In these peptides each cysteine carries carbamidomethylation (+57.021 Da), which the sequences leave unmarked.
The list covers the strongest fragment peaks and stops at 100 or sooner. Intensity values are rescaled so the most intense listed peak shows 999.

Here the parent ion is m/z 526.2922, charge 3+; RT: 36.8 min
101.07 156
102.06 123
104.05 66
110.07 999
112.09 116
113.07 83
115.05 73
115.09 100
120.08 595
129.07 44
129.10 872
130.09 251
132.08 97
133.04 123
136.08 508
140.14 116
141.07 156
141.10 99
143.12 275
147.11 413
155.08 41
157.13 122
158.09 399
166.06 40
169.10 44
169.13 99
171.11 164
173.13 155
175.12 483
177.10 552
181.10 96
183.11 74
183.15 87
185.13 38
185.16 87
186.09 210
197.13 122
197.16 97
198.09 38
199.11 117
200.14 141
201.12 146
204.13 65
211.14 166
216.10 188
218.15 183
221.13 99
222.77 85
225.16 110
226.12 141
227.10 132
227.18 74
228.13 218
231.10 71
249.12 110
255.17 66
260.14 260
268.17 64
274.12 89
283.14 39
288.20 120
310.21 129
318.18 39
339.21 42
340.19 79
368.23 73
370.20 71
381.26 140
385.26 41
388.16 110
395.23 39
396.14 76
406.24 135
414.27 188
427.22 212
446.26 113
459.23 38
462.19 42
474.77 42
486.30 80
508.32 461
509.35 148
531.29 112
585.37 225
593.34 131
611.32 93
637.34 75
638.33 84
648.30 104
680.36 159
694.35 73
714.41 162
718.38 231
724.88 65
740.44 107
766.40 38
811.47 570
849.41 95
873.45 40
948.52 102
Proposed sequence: KNLCIHPEVTPLR
ID confidence: near certain, 99%
Monoisotopic mass: 1575.8555 Da; Intensity explained: 29%; Protein: General transcription and DNA repair factor IIH helicase subunit XPD (ERCC2, P18074); Protein's organism: Homo sapiens
Peaks accounted for:
- 102.06: imm(E)
- 110.07: imm(H)
- 112.09: imm(R-NH3)
- 113.07: b2-H2O²⁺
- 133.04: imm(C(cam))
- 158.09: y1-NH3
- 175.12: y1
- 226.12: b2-NH3
- 288.20: y2
- 339.21: b3-NH3
- 368.23: y3-NH3
- 385.26: y3
- 388.16: int NLC
- 406.24: y7²⁺
- 427.22: int PEVT
- 474.77: y8²⁺
- 486.30: y4
- 585.37: y5
- 611.32: y10²⁺
- 714.41: y6
- 724.88: y12²⁺
- 766.40: b6
- 811.47: y7
- 948.52: y8

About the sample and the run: Species sampled: Homo sapiens. Experimental condition: material: liver tissue; method: LC-MS/MS, Q Exactive HF. Proteins were cut into peptides with trypsin. Precursor fragmentation: HCD.